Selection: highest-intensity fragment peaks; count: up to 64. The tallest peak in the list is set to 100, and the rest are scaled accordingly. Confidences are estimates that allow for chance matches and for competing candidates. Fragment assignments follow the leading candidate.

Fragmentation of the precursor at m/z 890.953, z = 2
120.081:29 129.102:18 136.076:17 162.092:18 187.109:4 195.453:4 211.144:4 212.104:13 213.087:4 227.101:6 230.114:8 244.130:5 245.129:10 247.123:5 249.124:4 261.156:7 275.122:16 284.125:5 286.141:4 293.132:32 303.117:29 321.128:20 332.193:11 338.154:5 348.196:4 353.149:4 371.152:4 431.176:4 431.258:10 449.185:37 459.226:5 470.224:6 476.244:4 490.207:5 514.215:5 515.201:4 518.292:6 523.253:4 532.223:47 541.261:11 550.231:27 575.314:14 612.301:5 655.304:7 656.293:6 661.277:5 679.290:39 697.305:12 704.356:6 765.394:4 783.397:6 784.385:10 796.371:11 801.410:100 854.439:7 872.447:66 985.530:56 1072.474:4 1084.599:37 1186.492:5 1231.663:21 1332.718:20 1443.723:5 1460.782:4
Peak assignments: 801.410 y_8, 872.447 y_9, 985.530 y_10, 532.223 b_4-H2O, 679.290 b_5-H2O, 1084.599 y_11, 449.185 b_3, 293.132 a_2, 303.117 b_2-H2O, 120.081 F immonium, 550.231 b_4, 1231.663 y_12, 1332.718 y_13, 321.128 b_2, 129.102 y_1-H2O, 162.092 a_1, 575.314 y_6, 212.104 int QT-H2O, 697.305 b_5, 541.261 int PEGSVA, 332.193 y_3, 796.371 b_6, 784.385 y_8-NH3, 431.258 y_4, 230.114 int QT, 854.439 y_9-H2O, 261.156 y_2, 518.292 y_5, 704.356 y_7, 227.101 int PE, 783.397 y_8-H2O, 470.224 int PEGSV, 244.130 y_2-NH3, 284.125 int PEG, 431.176 b_3-H2O, 187.109 int SV, 1460.782 y_14, 249.124 int TF
Suggested sequence: (ac)-FMQTFVLAPEGSVANK [fairly high]
PTMs: acetylation on the N-terminus
Monoisotopic mass: 1779.8866 Da
Bond coverage: 13 of 15
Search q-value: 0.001
From protein: Ras GTPase-activating protein-binding protein 1 (G3BP1, Q13283)
Location: 108-123
Taxon: Homo sapiens
Neutral mass: 1779.891 Da

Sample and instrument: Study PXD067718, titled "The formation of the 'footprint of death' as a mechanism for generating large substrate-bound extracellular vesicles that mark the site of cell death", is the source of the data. Sample origin: Homo sapiens. A431 cells treated with ABT-737 plus S63845; FOOD enriched in situ by PBS washes and trypsin/EDTA, lysed; SDS-PAGE, 10 bands per lane, in-gel trypsin digestion; nano-LC C18, Orbitrap Eclipse, positive DDA, HCD. Conditions of this sample: strain: A431; treatment: BH3-mimetic cocktail (ABT-737 plus S63845); dose: 2.5 µM ABT-737, 0.5 µM S63845. Cleavage enzyme: trypsin. Instrument used: Orbitrap Eclipse. Fragmentation used: HCD.